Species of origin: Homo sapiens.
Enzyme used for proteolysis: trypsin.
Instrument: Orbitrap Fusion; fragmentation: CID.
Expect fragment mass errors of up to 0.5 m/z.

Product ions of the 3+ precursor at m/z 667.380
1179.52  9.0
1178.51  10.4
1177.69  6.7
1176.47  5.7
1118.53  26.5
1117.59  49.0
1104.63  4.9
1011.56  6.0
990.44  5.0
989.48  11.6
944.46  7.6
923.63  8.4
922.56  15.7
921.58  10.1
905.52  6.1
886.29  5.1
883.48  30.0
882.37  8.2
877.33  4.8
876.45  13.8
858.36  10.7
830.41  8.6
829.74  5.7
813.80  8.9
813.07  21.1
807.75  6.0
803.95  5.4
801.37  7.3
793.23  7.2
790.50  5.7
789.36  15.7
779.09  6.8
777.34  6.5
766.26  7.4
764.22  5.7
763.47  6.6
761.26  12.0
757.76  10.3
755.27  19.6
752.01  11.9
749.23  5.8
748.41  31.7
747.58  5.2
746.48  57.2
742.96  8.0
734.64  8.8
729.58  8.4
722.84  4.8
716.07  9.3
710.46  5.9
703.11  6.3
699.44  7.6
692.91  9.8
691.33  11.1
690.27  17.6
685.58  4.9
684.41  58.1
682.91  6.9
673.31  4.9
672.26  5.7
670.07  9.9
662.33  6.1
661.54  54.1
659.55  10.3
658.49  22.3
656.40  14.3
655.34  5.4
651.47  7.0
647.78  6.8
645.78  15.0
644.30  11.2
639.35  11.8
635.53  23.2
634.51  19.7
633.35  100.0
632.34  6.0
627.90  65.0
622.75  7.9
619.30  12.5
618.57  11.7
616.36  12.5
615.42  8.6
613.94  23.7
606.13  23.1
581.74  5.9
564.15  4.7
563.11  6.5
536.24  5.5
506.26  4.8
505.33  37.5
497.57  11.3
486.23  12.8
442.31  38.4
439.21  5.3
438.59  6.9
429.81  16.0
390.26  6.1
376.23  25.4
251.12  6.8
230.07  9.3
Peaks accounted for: y1 (376.23) | b6-H2O²⁺ (429.81) | y5²⁺ (442.31) | b2 (486.23) | y2 (505.33) | b3-H2O or y3-H2O (615.42) | y3-NH3 or b3-NH3 (616.36) | b9²⁺ (627.90) | y3 or b3 (633.35) | p-H2O³⁺ (661.54) | y10²⁺ or b10²⁺ (684.41) | b4 (690.27) | y4 (746.48) | y4+i (747.58) | b11²⁺ (748.41) | y11²⁺ (757.76) | b5 (789.36) | b5+i (790.50) | b12²⁺ or y12-H2O²⁺ (813.07) | b6 (876.45) | b6+i (877.33) | y5 (883.48) | b7 (989.48) | b7+i (990.44) | y6 (1011.56) | b8 (1117.59) | b8+i (1118.53)
Call: [TMT6plex]-QQFGVSLQHLQEK[TMT6plex] (confident, 99%)
Molecular formula: C84[13C]8H148N22[15N]2O25
Protein: Rho GTPase-activating protein 1 (ARHGAP1, Q07960)
Organism: Homo sapiens
Measured neutral mass: 1999.118 Da
Termini: one end was not made by the enzyme
Order not fixed by the main ion series: Q1-Q2, F3-G4, L10-Q11